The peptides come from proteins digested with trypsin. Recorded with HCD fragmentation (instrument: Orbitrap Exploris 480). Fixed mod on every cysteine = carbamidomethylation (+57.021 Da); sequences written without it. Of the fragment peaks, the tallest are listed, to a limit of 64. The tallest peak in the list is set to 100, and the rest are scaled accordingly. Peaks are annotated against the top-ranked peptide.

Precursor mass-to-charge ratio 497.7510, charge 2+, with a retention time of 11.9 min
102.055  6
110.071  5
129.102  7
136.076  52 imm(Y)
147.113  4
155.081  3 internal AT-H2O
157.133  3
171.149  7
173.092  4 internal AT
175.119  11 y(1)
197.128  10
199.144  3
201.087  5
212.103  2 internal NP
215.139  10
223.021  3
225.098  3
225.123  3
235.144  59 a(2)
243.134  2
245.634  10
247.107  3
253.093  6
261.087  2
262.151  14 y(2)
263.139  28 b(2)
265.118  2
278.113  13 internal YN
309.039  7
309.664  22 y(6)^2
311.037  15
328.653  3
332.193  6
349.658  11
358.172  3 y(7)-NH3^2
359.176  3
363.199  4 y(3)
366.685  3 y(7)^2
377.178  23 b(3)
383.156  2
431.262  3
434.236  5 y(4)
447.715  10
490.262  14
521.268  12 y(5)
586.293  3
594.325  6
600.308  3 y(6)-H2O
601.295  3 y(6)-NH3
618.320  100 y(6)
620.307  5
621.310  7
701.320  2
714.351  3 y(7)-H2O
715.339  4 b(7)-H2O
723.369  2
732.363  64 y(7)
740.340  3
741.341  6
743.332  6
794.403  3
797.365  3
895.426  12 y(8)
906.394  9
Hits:
  VYNPSATSR (99%)
Molecular formula: C42H67N13O15 | Calculated mass: 993.4880 Da | Explained intensity: 67% | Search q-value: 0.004 | Specificity: one end was not made by the enzyme | Order taken from the database: none